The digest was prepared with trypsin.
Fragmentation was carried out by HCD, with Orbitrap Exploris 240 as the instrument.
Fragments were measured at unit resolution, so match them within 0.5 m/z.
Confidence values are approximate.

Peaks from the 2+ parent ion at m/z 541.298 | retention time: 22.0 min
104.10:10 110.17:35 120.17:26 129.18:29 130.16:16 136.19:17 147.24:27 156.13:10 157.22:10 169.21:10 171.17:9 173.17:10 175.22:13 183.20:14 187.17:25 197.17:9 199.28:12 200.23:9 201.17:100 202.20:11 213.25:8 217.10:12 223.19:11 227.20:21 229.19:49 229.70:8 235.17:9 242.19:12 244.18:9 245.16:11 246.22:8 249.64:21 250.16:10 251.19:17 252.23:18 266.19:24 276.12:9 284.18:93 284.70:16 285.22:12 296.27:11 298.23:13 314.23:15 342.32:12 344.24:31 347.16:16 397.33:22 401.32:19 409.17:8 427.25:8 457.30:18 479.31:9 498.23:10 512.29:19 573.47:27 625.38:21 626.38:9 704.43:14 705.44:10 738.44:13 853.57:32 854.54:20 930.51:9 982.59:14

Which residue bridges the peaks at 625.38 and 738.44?
A residue mass of 113.08, that of leucine or isoleucine (L/I), matches the observed gap of 113.06.

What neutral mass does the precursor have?
Computed: 1080.581 Da. Method: (m/z − 1.00728) × 2.

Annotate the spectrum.
147.24 = y1; 284.18 = y2; 397.33 = y3; 512.29 = y4; 625.38 = y5; 738.44 = y6; 853.57 = y7; 427.25 = y7(2+); 982.59 = y8; 229.19 = b2; 344.24 = b3; 457.30 = b4; 129.18 = y1-H2O; 266.19 = y2-H2O; 201.17 = a2; 110.17 = imm(H); 626.38 = y5 M+1; 854.54 = y7 M+1

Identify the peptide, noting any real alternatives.
VEDILDIHK
P(correct): 99%

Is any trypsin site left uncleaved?
Count: 0.

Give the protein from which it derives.
Selenoprotein F (LOC410663, A0A7M7R4W3), residues 130 to 138; the same sequence is also encoded elsewhere (other genes: 1).

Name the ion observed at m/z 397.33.
m/z 397.33, ion y3, the last 3 residues (IHK), charge 1+.